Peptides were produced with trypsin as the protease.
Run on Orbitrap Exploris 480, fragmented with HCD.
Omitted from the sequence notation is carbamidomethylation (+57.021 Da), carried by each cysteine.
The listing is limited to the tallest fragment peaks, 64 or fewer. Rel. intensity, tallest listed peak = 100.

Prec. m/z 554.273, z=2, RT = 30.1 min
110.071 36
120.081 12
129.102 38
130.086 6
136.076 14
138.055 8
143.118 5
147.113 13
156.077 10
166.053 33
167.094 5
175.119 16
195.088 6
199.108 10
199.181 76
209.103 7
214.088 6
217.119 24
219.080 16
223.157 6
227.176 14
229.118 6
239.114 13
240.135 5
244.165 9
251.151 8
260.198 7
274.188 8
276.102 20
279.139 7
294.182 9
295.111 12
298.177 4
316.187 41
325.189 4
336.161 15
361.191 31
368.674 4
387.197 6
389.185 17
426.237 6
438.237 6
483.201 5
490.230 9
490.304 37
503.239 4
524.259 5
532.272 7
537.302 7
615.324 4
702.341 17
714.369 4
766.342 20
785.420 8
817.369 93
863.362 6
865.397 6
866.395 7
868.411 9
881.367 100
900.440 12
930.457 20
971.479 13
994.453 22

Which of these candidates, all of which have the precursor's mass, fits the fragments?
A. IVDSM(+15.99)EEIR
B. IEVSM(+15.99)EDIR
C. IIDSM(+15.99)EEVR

Candidate C. Matched b and y ions by option: 2 for A, 5 for B and 7 for C.

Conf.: very strong, 99%
Assigned peaks: y7 at 881.37, y7-CH4SO at 817.37, a2 at 199.18, y8 at 994.45, y8-CH4SO at 930.46, y6 at 766.34, y6-CH4SO at 702.34, y1 at 175.12, b2 at 227.18, y2 at 274.19, y4 at 532.27, y7-H2O at 863.36